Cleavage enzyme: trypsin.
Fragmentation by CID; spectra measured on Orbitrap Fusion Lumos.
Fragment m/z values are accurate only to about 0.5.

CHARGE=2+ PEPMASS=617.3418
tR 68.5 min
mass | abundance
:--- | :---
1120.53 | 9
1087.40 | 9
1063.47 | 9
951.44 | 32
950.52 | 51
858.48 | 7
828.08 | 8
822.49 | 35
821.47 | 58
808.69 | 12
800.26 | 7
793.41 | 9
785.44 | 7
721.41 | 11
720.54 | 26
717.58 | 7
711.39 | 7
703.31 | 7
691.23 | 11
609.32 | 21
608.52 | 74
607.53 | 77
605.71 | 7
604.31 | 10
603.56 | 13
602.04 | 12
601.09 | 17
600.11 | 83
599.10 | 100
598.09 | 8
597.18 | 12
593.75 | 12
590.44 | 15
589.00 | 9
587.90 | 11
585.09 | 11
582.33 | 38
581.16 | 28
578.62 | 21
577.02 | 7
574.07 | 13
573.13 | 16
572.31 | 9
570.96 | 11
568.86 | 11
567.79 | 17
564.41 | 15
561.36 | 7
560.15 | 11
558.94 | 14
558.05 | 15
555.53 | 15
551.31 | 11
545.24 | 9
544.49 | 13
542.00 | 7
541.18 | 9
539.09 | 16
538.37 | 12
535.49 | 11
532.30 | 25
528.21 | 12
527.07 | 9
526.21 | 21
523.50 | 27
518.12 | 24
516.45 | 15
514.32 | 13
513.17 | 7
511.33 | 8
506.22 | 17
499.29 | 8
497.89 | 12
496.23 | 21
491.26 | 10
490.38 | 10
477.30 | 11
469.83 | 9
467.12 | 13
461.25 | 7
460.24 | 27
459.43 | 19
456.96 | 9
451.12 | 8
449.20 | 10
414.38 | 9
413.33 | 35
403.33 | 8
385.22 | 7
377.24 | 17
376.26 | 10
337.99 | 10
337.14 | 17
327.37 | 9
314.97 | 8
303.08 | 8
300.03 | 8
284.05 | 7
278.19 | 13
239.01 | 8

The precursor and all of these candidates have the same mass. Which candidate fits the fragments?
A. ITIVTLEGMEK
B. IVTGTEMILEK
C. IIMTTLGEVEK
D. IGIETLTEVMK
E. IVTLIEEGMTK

Option D. Matched fragment ions of the b and y series: 4 for A, 4 for B, 6 for C, 14 for D and 3 for E.

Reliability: 99%
Peak labels: y2 (278.19), y3 (377.24), y4 (506.22), y5 (607.53), y6 (720.54), y7 (821.47), y8 (950.52), y9(2+) (532.30), y10 (1120.53), b4 (413.33), b5 (514.32), a4 (385.22), b4 13C (414.38), y6 13C (721.41), y7 13C (822.49), y8 13C (951.44)